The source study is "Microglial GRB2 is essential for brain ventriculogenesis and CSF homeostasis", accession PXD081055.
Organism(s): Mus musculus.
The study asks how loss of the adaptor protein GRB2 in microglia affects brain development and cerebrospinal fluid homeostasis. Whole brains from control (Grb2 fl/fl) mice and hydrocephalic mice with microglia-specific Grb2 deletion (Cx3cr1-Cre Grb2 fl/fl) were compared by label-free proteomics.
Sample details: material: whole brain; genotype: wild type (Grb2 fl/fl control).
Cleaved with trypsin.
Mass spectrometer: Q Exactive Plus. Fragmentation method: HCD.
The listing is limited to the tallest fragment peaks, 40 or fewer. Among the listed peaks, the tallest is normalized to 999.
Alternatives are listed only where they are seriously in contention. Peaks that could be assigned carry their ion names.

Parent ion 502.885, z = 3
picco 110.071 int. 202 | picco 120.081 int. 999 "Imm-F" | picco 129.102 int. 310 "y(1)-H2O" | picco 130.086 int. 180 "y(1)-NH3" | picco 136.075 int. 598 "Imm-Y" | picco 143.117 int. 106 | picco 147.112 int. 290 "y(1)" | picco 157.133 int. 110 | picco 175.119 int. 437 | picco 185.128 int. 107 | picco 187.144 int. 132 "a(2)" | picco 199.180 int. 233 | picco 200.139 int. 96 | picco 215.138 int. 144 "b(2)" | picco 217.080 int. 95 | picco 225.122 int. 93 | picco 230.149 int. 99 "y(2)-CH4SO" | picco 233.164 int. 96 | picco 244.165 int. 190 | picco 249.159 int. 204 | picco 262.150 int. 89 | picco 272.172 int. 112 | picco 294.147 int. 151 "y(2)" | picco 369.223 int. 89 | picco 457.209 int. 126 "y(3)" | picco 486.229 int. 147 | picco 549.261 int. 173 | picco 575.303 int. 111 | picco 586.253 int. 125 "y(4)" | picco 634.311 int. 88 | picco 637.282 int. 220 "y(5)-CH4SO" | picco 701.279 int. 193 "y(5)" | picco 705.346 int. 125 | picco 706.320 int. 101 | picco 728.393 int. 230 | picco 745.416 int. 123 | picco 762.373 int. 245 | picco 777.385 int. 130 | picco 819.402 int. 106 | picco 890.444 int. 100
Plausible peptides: {"LTDSQNFDEYM(+15.99)K": "99%"}
Mods: oxidation on M11
Molecular formula: C64H95N15O25S
Theoretical neutral mass: 1505.6344 Da
Intensity explained: 48%
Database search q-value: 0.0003
Source protein: Fatty acid-binding protein, brain (Fabp7, P51880)
Species: Mus musculus
Precursor neutral mass: 1505.633 Da